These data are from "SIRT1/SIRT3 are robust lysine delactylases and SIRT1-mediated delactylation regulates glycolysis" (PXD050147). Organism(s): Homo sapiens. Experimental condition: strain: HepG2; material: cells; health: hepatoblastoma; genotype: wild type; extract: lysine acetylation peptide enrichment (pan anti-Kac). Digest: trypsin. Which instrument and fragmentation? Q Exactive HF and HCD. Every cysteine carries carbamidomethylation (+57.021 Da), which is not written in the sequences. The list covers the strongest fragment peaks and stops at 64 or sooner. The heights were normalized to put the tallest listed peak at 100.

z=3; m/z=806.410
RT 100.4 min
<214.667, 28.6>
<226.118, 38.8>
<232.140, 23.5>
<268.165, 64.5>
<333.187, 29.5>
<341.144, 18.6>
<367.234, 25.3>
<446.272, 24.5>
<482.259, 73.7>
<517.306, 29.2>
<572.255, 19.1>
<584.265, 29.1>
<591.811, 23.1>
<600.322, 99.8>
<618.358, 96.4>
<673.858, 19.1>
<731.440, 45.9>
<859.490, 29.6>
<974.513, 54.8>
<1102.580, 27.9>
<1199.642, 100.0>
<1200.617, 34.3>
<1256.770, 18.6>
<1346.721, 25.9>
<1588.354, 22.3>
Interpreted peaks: y2 +GR (232.140), y3 +T (333.187), y4 +L (446.272), y5 +A (517.306), y6 +T (618.358), y7 +L (731.440), y8 +Q (859.490), y9 +D (974.513), y10 +Q (1102.580), y11 +P (1199.642), y11(2+) (600.322), y12 +F (1346.721), y12(2+) (673.858), y11-17(2+) (591.811), b5-18 (572.255), int PQ (226.118), int PK[+42.0106] (268.165), int PQD (341.144), int PK[+42.0106]V (367.234), int PK[+42.0106]VD (482.259)
Matches:
  ISQCTPK[+42.0106]VDFPQDQLTALTGR [0.99]
Modified residues: acetylation on K7 | Bonds covered: 11 of 20 | Taxon: Homo sapiens | Observed mass: 2416.208 Da | Cleavage: one end was not made by the enzyme